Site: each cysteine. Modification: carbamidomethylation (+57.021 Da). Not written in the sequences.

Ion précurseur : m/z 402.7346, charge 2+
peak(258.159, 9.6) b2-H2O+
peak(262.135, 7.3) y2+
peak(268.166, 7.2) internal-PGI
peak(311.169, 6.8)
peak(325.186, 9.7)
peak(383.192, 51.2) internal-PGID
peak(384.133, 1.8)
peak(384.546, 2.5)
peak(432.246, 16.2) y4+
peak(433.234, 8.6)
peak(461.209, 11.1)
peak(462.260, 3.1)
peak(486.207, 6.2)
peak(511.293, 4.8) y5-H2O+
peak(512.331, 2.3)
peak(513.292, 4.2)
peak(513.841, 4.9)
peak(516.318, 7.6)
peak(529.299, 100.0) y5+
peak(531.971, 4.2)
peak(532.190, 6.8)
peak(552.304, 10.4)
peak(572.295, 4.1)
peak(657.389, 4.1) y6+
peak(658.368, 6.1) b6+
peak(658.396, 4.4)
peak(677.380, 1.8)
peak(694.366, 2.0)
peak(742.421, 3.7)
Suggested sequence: FKPGIDK, 0.98
Modified residues: none; Elemental formula: C38H61N9O10; Mass error: +0.6 ppm; Intensity explained: 66%; Backbone bonds with an ion: 5 of 6; Measured neutral mass: 803.455 Da; Termini: one end was not made by the enzyme; Order not shown by the fragments: G4-I5

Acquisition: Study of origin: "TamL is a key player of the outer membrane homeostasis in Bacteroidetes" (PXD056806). Taxonomy: Flavobacterium johnsoniae. Sample details: medium: CYE medium. The peptides come from proteins digested with trypsin. For these measurements the instrument was timsTOF Pro.